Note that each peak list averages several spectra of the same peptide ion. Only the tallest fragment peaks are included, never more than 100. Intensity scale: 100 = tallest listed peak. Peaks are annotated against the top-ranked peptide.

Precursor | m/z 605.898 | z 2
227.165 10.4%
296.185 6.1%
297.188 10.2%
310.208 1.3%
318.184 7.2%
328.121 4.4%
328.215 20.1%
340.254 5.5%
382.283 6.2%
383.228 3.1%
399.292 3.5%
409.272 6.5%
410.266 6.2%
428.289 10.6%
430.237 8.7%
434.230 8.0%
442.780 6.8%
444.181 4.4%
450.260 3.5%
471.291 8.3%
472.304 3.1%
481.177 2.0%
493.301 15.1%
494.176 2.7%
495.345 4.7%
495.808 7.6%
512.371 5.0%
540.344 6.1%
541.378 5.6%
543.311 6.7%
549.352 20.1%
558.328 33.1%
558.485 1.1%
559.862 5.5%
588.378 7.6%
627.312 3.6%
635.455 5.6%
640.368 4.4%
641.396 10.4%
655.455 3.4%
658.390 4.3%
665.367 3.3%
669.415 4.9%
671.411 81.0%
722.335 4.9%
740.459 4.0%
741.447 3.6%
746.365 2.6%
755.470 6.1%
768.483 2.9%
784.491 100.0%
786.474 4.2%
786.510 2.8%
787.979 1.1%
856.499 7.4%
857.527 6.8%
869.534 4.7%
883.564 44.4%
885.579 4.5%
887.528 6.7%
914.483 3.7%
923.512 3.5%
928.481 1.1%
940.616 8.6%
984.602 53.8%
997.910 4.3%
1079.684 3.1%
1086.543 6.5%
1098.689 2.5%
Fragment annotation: 471.291 [y(4)], 558.328 [y(5) +S], 671.411 [y(6) +I], 784.491 [y(7) +I], 883.564 [y(8) +V], 984.602 [y(9) +T], 549.352 [y(10) 2+ +L], 227.165 [b(2) +IL], 328.215 [b(3) +T], 740.459 [b(7)], 383.228 [y(3)-NH3], 1079.684 [y(10)-H2O], 540.344 [y(10)-H2O 2+], 310.208 [b(3)-H2O], 409.272 [b(4)-H2O], 635.455 [b(6)-H2O]
Peptide call: ILTVIISARPK, probability 99%
Elemental formula: C56H103N15O14 | Calculated mass: 1209.7809 Da | Explained intensity: 59% | Order not shown by the fragments: A8-K11

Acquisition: Organism: Zea mays. The fragmentation method was CID.